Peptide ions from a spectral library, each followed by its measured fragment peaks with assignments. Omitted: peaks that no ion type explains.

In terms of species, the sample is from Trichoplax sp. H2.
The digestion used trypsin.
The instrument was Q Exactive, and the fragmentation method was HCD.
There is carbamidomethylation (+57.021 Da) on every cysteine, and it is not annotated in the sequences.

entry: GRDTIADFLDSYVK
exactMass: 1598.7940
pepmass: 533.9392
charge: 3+
#;Ion m/z;RelativeIntensity;ion
1;120.080;999;imm. F
2;129.102;674;y1-H2O
3;130.086;192;y1-NH3
4;136.075;366;imm. Y
5;147.112;310;y1
6;187.070;87;int. AD
7;201.122;197;int. LD-CO
8;229.117;88;int. LD
9;233.163;103;int. FL-CO
10;246.179;104;y2
11;261.157;52;int. FL
12;348.117;127;int. DSY-H2O
13;366.128;89;int. DSY
14;392.211;92;y3-NH3
15;409.241;56;y3
16;430.203;135;b4
17;496.275;170;y4
18;515.289;62;a5
19;543.286;173;b5
20;586.327;60;a6
21;611.300;444;y5
22;614.319;124;b6
23;724.384;266;y6
24;729.348;533;b7
25;871.452;102;y7
26;876.412;174;b8
27;986.478;67;y8
$$$$
Posterior probability: 99%

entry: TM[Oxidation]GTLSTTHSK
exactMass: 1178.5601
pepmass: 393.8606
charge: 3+
#;Ion m/z;RelativeIntensity;ion
1;84.081;328;imm. K-NH3
2;86.097;999;imm. L/I
3;110.071;291;imm. H
4;129.102;320;y1-H2O
5;131.082;101;int. GT-CO
6;147.113;43;y1
7;159.076;113;int. GT
8;185.092;180;b2-CH4SO
9;205.064;95;int. M[Oxidation]G
10;225.098;47;int. HS
11;234.144;152;y2
12;239.112;51;int. TH
13;249.089;135;b2
14;371.203;125;y3
15;389.149;105;b4-H2O
16;407.157;53;b4
17;472.255;161;y4
18;555.287;44;y5-H2O
19;573.300;149;y5
20;607.278;48;b6
21;660.328;271;y6
22;773.411;97;y7
$$$$
Posterior probability: 99%

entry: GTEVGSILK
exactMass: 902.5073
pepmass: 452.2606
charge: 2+
#;Ion m/z;RelativeIntensity;ion
1;72.081;386;imm. V
2;74.061;140;imm. T
3;84.045;160;imm. E-H2O
4;84.081;195;imm. K-NH3
5;86.097;999;imm. L/I
6;102.055;241;imm. E
7;129.102;276;y1-H2O
8;130.086;107;y1-NH3
9;131.081;254;a2
10;141.066;224;b2-H2O
11;147.113;221;y1
12;159.076;188;b2
13;244.128;41;int. VGS
14;260.196;139;y2
15;270.107;142;b3-H2O
16;443.252;88;prec-H2O^2+
17;517.335;304;y5
18;616.401;157;y6
19;745.443;76;y7
$$$$
Posterior probability: 99%